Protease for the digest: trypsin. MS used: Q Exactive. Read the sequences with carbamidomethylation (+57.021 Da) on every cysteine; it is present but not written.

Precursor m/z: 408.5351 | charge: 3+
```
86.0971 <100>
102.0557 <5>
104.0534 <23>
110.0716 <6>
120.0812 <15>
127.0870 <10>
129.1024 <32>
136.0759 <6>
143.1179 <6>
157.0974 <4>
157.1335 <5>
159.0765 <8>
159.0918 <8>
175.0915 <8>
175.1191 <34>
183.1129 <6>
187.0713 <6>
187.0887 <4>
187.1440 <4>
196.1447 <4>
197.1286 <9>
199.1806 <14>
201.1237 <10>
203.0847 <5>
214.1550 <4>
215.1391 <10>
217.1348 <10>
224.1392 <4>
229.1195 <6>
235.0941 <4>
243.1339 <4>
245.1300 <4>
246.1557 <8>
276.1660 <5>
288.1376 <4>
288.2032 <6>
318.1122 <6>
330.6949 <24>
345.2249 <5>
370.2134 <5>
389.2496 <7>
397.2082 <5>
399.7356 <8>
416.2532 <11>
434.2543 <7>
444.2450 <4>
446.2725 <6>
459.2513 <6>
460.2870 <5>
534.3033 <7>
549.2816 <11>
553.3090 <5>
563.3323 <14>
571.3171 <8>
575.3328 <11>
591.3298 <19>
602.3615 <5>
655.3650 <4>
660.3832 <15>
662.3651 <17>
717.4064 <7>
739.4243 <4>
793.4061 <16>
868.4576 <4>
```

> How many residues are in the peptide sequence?
10 residues in total.

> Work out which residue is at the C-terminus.
Arginine, written R.

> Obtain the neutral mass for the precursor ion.
1222.583 Da, i.e. (m/z − 1.00728) × 3.

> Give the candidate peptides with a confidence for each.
{"LDAMMLDMKR": "very high, 99%"}

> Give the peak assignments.
- L/I immonium, 86.10
- y1, 175.12
- M immonium, 104.05
- y5, 662.37
- y6, 793.41
- y4, 549.28
- a2, 201.12
- y3, 434.25
- internal DAM, 318.11
- b2, 229.12
- y6++, 397.21

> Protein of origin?
Anion-transporting ATPase (FRAAL6549, Q0RBL2), residues 181 to 190.

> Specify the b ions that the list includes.
b2.